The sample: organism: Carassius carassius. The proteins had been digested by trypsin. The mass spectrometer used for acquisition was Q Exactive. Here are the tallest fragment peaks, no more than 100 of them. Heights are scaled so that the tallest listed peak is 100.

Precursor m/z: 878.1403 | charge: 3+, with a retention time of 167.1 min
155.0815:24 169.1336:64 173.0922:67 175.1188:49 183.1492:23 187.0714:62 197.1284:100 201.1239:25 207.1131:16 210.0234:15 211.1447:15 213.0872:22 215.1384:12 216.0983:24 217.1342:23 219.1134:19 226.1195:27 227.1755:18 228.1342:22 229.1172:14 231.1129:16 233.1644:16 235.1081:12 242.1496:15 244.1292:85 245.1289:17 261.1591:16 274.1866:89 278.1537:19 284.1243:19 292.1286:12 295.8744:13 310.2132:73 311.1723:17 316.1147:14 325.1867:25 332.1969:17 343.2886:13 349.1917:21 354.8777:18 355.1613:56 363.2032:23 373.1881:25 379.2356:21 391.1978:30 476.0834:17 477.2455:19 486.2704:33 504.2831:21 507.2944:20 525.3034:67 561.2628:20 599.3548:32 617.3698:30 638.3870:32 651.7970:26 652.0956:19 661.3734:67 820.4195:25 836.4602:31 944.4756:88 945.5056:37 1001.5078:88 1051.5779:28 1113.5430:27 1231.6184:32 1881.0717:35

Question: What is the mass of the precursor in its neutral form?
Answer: 2631.399 Da, where the mass equals 3 times (m/z − 1.00728).

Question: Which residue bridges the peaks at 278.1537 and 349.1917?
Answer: The difference is 71.0380, which corresponds to alanine (A), residue mass 71.0371.

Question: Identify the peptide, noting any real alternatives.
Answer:
1. TAAFLLPVLSQIFTEGPGEALQAMK 99%

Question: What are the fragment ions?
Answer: b2-H2O at 155.0815; b2 at 173.0922; b3-H2O at 226.1195; b3 at 244.1292; y2 at 278.1537; int EGP at 284.1243; int LPV at 310.2132; int AFL at 332.1969; y3 at 349.1917; int PGEA at 355.1613; a4 at 363.2032; b4-H2O at 373.1881; b4 at 391.1978; y4 at 477.2455; b5-H2O at 486.2704; b5 at 504.2831; int PVLSQ at 525.3034; b6-H2O at 599.3548; b6 at 617.3698; int PVLSQI at 638.3870; y6 at 661.3734; y9 at 944.4756; y10 at 1001.5078

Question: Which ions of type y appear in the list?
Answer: y2, y3, y4, y6, y9 and y10.